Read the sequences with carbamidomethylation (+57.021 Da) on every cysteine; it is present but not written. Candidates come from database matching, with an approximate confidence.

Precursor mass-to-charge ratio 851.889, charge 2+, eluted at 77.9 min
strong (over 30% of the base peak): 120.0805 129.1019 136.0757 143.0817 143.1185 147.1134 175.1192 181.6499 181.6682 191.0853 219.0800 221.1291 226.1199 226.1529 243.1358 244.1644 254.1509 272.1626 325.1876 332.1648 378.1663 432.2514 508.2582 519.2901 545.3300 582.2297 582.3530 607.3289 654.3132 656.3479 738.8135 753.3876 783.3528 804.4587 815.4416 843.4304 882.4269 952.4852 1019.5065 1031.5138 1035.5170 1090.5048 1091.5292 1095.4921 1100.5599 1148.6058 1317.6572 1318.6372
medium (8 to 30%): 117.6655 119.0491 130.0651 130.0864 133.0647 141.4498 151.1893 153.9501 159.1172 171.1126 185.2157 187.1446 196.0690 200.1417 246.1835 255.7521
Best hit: SMLEFSETAM[+15.9949]QDAVK (fairly high, 90%)
Chemical formula: C71H115N17O27S2
Explained intensity: 17%
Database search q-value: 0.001
Protein: Cysteine--tRNA ligase (cysS, P9WFW1)
Neutral mass: 1701.763 Da
Peak assignments:
120.0805,immonium F
129.1019,y1-H2O
130.0864,y1-NH3
147.1134,y1
191.0853,a2
219.0800,b2
246.1835,y2
332.1648,b3
432.2514,y4
1095.4921,y10
Likely also present: GITINIAHVEYQTDK, 2+, precursor 851.45. Ions: b2 171.1126, b3 272.1626, y5 654.3132, y6 783.3528, y7 882.4269

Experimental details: The sample was taken from Mycobacterium tuberculosis H37Rv. Protein digestion was performed with trypsin. Source instrument: Orbitrap Eclipse.